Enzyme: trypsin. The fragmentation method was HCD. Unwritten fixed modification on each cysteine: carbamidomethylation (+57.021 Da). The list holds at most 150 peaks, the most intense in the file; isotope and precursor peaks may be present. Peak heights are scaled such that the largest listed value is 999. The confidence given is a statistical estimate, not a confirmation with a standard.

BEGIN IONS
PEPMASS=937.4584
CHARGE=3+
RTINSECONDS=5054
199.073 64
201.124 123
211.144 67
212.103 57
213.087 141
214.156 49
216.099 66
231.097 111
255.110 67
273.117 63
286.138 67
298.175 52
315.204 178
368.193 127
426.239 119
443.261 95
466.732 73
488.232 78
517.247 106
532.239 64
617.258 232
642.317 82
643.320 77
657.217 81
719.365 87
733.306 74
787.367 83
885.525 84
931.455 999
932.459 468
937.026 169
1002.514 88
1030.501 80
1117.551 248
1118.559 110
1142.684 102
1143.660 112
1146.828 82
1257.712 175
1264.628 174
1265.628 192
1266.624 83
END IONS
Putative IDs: {"GQSLMSESINGVTEIFSVPDFEQPAK": "90%"}
Modifications: none
Elemental formula: C123H192N30O43S
Monoisotopic mass: 2809.3480 Da
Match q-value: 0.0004
Fragment ions:
931.455	y8+
932.459	y8+ 13C
1117.551	y10+
617.258	internal PDFEQ
1265.628	y11+ 13C
315.204	y3+
1264.628	y11+
213.087	internal PD
368.193	b4-H2O+
201.124	y2-NH3+
426.239	y4-NH3+
231.097	internal TE
1118.559	y10+ 13C
517.247	b5+
443.261	y4+
719.365	y6+
1266.624	y11+ 13C2
1030.501	y9+
733.306	b7+
255.110	b3-H2O+
216.099	internal QS
273.117	b3+
298.175	y3-NH3+